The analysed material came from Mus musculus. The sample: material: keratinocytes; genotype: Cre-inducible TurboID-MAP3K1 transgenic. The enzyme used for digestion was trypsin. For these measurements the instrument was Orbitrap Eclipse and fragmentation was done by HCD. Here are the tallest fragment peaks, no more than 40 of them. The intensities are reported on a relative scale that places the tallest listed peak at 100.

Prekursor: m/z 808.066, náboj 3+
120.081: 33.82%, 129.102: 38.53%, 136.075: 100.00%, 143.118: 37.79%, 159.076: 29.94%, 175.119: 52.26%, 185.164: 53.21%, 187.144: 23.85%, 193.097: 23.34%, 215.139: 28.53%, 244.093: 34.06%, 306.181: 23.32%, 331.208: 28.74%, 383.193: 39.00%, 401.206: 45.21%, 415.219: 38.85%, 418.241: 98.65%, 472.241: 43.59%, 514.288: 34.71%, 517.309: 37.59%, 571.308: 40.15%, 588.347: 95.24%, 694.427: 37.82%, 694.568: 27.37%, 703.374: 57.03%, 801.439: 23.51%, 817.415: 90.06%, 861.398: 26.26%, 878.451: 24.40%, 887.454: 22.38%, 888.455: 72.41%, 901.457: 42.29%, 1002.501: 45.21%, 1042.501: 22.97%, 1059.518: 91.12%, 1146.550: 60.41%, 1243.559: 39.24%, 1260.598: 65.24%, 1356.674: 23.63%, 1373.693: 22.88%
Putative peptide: LTE(cam)AVVTDYLNSGNANDAVSGVR 55%; (cam)-LTEAVVTDYLNSGNANDAVSGVR 20%; another sequence or form 25%
Precursor neutral mass: 2421.176 Da
Ions assigned under the best match: immonium Y (136.075), y1 (175.119), a2 (187.144), b2 (215.139), y3 (331.208), b3-18 (383.193), b3 (401.206), internal VVTD (415.219), y4 (418.241), b4 (472.241), y5 (517.309), b5 (571.308), y6 (588.347), y7 (703.374), y8 (817.415), y9 (888.455), y10 (1002.501), y11-17 (1042.501), y11 (1059.518), y12 (1146.550), y13-17 (1243.559), y13 (1260.598)